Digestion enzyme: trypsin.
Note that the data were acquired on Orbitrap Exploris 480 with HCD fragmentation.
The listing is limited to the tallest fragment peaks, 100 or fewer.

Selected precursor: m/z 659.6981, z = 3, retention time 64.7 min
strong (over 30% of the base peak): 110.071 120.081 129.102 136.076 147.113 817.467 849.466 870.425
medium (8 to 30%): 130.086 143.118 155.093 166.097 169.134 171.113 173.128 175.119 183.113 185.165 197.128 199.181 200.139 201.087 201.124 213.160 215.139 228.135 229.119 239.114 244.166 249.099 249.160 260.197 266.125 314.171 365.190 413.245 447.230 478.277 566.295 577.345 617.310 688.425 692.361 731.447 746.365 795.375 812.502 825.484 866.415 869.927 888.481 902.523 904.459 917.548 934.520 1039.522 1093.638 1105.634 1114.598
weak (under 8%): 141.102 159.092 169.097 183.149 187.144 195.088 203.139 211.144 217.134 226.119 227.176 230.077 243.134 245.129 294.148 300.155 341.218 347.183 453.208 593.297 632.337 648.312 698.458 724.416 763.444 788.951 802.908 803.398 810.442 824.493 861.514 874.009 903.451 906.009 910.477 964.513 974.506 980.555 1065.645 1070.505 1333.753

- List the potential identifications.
  1) HQVLVFADEIHSDLILK | almost certain, 99%

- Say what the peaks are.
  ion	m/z
Imm-H	110.071
Imm-F	120.081
y1-H2O	129.102
y1	147.113
y1-NH3	130.086
b2	266.125
b13²⁺	746.365
y2	260.197
y7	825.484
b5	577.345
y6	688.425
b3	365.190
b8-NH3²⁺	447.230
y12-NH3²⁺	692.361
b2-NH3	249.099
b9	1039.522
y7²⁺	413.245
b4	478.277
b14²⁺	802.908
y3²⁺	187.144
b6	724.416
b8	910.477
b3-H2O	347.183
int(IHSD)	453.208
int(QVL)	341.218

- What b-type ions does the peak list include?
  b2, b3, b4, b5, b6, b8, b9, b13 and b14.

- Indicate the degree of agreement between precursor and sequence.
  The m/z calculates to 659.6983, so the error is -0.3 ppm.

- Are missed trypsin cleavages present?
  The peptide contains none.